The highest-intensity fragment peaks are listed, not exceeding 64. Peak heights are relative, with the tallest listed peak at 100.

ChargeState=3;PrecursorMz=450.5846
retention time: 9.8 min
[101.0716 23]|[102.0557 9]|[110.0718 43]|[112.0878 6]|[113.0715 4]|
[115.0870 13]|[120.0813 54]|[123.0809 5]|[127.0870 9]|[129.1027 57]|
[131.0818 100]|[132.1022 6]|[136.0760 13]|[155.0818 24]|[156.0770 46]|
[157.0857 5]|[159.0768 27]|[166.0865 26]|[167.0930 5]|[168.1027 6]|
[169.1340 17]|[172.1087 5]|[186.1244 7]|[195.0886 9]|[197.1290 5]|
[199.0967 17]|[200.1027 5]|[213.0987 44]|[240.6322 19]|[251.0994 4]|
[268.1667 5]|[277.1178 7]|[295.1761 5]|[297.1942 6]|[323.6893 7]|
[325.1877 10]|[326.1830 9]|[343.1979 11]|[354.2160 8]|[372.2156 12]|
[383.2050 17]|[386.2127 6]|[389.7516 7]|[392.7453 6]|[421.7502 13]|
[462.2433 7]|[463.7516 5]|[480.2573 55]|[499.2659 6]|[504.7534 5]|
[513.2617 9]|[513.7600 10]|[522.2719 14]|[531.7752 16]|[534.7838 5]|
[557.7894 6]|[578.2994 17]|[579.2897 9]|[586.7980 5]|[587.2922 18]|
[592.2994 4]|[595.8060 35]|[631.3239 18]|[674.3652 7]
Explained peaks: 110.0718 is imm(H), 156.0770 is y1, 195.0886 is y2-H2O, 213.0987 is y2, 240.6322 is y5^2, 268.1667 is PGI internal, 325.1877 is PGIG internal, 326.1830 is y3, 383.2050 is y4, 386.2127 is b7^2, 480.2573 is y5, 674.3652 is b6
First choice: M[Oxidation]KKNVGPVPGIGH 0.99
Modified residues: oxidation on M1; Chemical formula: C59H100N18O16S; Theoretical neutral mass: 1348.7285 Da; Precursor error: +2.5 ppm; Explained intensity: 27%; Backbone bonds with an ion: 7 of 12; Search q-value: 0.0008; From protein: ATP citrate lyase, alpha subunit (aclA, A0A0K2G940); Position in protein: 478-490; Species: Nitrospira moscoviensis; Measured neutral mass: 1348.732 Da; Cleavage: one end was not made by the enzyme

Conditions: Sample source (organism): Nitrospira moscoviensis. Sample conditions: strain: M-1; genome: NZ_CP011801.1; material: cells; medium: NOB mineral salts medium with nitrite; setting: membrane bioreactor, steady state; extract: membrane protein fraction (DDM solubilised). Proteolysis: chymotrypsin. Mass spectrometer: Q Exactive.